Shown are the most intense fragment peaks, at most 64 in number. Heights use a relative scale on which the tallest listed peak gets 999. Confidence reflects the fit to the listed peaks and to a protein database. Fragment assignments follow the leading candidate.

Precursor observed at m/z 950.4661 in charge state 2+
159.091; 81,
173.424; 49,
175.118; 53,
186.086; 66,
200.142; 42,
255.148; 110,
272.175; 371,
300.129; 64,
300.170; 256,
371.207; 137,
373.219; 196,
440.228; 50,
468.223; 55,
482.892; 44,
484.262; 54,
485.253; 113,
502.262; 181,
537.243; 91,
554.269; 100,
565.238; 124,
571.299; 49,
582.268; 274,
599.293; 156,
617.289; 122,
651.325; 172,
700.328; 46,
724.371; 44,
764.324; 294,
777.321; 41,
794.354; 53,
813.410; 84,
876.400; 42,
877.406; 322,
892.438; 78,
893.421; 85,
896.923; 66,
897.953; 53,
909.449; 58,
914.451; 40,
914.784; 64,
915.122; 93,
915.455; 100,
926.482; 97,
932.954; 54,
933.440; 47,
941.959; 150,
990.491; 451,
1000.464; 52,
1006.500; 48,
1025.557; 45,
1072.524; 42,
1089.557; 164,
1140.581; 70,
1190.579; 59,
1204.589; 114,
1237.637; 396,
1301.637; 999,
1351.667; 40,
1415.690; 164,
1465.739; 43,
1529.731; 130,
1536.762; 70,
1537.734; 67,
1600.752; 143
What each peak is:
mz,ion
175.118,y1 +R
373.219,y3 +PT
502.262,y4 +E
617.289,y5 +D
764.324,y6 +M(ox)
877.406,y7 +I
990.491,y8 +L
1089.557,y9 +V
1204.589,y10 +D
1301.637,y11 +P
651.325,y11 2+
1415.690,y12 +N
1529.731,y13 +N
1600.752,y14 +A
300.170,b2 +WL
371.207,b3 +A
485.253,b4 +N
599.293,b5 +N
700.328,y6-CH4SO
813.410,y7-CH4SO
1025.557,y9-CH4SO
1072.524,y9-NH3
1140.581,y10-CH4SO
1237.637,y11-CH4SO
1536.762,y14-CH4SO
468.223,b4-NH3
582.268,b5-NH3
794.354,b7-NH3
892.438,b8-H2O
893.421,b8-NH3
1006.500,b9-NH3
272.175,a2
571.299,a5
941.959,parent-NH3 2+
186.086,internal AN
300.129,internal ANN
159.091,W immonium
Proposed peptides:
1. WLANNPDVLIM(ox)DEPTR - 99%
Chemical formula: C83H130N22O27S
Monoisotopic mass: 1898.9196 Da
Intensity explained: 78%
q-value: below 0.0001
Protein match: Ribose/galactose/methyl galactoside import ATP-binding protein (CLOSTASPAR_03033, C0D196)
Stretches of unproven order: W1-L2, P14-T15

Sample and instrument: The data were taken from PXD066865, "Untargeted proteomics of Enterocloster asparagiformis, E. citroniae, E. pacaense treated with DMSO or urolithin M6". Anaerobic cultures treated 4 h with 50 µM urolithin M6 or DMSO; cells pelleted, PBS-washed, sonicated in Tris/NaCl lysis buffer with protease inhibitors; soluble proteins analysed by untargeted LC-MS/MS on an Orbitrap Fusion. Sample conditions: material: cell lysate; treatment: vehicle (DMSO); time: 4 h. Proteins were proteolysed with trypsin. Instrument | Orbitrap Fusion.